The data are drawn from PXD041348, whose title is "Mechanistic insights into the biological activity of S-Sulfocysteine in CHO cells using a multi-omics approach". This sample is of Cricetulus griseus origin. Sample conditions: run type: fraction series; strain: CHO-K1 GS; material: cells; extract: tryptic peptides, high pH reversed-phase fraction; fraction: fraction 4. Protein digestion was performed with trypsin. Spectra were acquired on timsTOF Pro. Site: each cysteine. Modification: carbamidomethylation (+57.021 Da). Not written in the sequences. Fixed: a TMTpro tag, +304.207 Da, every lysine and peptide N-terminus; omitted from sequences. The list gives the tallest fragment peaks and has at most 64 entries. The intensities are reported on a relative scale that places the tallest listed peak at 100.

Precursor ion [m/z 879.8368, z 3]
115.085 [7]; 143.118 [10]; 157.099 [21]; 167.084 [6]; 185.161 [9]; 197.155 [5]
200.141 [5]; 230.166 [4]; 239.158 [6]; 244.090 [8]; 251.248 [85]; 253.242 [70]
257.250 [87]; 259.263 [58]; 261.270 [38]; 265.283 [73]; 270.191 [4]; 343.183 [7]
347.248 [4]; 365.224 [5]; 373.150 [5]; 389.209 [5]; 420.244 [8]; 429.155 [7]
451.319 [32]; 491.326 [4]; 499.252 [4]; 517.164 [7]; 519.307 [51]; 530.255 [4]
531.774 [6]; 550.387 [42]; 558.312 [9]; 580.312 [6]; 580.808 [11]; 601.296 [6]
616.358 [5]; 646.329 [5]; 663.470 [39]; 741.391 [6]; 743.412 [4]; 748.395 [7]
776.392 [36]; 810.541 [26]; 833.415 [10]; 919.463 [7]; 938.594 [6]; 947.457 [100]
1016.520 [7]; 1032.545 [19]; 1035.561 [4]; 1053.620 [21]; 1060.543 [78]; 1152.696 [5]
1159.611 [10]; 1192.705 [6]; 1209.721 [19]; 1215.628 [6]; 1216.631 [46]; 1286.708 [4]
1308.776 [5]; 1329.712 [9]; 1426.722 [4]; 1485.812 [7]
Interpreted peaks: [(451.319, "y1"), (550.387, "y2"), (663.470, "y3"), (810.541, "y4"), (938.594, "y5"), (1053.620, "y6"), (1152.696, "y7"), (1209.721, "y8"), (1308.776, "y9"), (420.244, "b1"), (519.307, "b2"), (616.358, "b3"), (776.392, "b4"), (833.415, "b5"), (947.457, "b6"), (1060.543, "b7"), (1159.611, "b8"), (1216.631, "b9"), (1329.712, "b10"), (1485.812, "b12"), (1192.705, "y8-17"), (748.395, "a4"), (919.463, "a6"), (1032.545, "a7"), (429.155, "int(PCGN)")]
Match: DVPCGNIVGLVGVDQFLVK - 0.99
Calculated monoisotopic mass: 2636.4857 Da; Precursor error: +1.1 ppm; Intensity explained: 49%; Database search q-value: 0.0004; Measured neutral mass: 2636.489 Da; Peptide ends: one end was not made by the enzyme; Order not shown by the fragments: none